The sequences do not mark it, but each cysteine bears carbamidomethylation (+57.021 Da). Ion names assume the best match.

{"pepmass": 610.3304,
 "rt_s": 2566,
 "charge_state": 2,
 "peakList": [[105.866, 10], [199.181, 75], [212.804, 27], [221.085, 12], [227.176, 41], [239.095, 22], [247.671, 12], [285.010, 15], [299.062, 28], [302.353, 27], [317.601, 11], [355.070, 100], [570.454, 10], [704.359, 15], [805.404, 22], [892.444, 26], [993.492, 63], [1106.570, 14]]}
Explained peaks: 704.359 -> y6, 805.404 -> y7 +T, 892.444 -> y8 +S, 993.492 -> y9 +T, 1106.570 -> y10 +L, 227.176 -> b2 +IL, 199.181 -> a2
Putative peptide: ILTSTSNIQDK (near certain, 99%)
Modifications: none | Theoretical neutral mass: 1218.6456 Da | Share of listed intensity explained: 48% | Cleavages seen: 5 of 10 | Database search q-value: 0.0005 | Protein's organism: Saccharomyces cerevisiae

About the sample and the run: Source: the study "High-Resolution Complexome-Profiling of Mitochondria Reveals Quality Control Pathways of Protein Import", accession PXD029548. organism=Saccharomyces cerevisiae. Conditions of this sample: material: isolated mitochondria; extract: digitonin-solubilised protein complexes, blue native gel slice; fraction: gel slice 113. The protein sample was treated with trypsin for digestion. Tandem mass spectra were obtained on Orbitrap Exploris 480.